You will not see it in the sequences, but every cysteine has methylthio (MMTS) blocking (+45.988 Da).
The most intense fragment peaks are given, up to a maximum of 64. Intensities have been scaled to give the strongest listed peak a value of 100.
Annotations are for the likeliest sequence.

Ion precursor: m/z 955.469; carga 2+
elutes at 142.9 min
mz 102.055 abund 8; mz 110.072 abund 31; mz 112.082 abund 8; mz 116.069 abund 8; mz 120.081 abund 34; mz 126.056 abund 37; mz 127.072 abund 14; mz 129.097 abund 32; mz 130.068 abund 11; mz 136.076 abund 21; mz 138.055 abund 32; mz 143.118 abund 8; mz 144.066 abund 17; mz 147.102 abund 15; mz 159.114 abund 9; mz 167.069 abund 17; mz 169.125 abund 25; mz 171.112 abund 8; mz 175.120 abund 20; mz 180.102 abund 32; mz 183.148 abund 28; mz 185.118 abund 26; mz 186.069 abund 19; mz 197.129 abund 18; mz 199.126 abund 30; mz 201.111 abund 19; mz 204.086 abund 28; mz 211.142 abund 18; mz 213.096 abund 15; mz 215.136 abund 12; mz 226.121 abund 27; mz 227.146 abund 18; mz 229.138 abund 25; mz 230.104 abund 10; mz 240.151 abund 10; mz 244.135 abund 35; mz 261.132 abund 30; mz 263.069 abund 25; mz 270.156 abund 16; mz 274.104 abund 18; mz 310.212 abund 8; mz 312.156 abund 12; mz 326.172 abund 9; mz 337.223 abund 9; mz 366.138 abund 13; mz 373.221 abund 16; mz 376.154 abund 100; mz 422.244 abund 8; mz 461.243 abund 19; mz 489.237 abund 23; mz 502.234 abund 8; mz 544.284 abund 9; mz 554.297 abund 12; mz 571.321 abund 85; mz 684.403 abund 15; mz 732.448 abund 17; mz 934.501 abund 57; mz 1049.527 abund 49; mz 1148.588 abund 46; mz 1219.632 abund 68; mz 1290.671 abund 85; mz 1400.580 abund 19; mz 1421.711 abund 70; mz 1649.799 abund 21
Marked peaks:
136.08: immonium Y
143.12: internal AV-CO
171.11: internal AV
175.12: y1
197.13: b2-CH4SO
263.07: internal M(+15.99)D
312.16: b3-CH4SO
373.22: y3
376.15: b3
461.24: a4
489.24: b4
554.30: y5-NH3
571.32: y5
684.40: y6
934.50: y8
1049.53: y9
1148.59: y10
1219.63: y11
1290.67: y12
1421.71: y13
Candidate: IM(+15.99)DLMAAVDSYIPTPTR
Chance of being right: 99%
PTMs: oxidation on M2
Matched intensity: 48%
Backbone bonds with an ion: 11 of 16
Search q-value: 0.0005
Species: Campylobacter jejuni
Neutral mass: 1908.923 Da
Order taken from the database: I1-D3, S10-Y11, P13-T14, P15-T16

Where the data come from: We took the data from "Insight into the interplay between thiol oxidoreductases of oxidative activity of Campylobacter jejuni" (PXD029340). The sample under study is from Campylobacter jejuni subsp. jejuni 81116. Digestion protease: trypsin. The peptides were measured on Q Exactive.